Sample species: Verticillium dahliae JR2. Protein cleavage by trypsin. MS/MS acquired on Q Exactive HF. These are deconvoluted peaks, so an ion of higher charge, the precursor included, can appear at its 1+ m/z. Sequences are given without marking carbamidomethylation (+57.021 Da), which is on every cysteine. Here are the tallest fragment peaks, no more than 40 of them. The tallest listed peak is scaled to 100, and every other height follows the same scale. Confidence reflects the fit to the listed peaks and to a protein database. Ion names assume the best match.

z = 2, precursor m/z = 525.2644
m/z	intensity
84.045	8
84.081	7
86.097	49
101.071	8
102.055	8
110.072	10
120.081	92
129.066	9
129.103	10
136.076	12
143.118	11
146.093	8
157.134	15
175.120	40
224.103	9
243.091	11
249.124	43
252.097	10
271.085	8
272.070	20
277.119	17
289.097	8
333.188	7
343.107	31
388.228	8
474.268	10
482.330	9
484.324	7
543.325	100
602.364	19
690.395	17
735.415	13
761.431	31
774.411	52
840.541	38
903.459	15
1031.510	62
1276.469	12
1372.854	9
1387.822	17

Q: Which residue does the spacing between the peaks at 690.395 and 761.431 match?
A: Observed difference: 71.036. Matching residue: alanine (A). Residue mass: 71.037.

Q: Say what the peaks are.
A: 84.045: imm Q-NH3, 86.097: imm L/I, 101.071: a_1, 120.081: imm F, 175.120: y_1, 271.085: b_2-H2O, 272.070: b_2-NH3, 289.097: b_2, 333.188: y_3, 343.107: b_3-NH3, 543.325: y_5, 690.395: y_6, 761.431: y_7, 903.459: y_8-H2O

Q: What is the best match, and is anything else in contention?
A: {"QCAFPLTGR": "99%"}

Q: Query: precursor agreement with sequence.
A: The calculated value is m/z 525.2635, and the resulting error is +1.8 ppm.

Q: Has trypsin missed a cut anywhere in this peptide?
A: None were missed.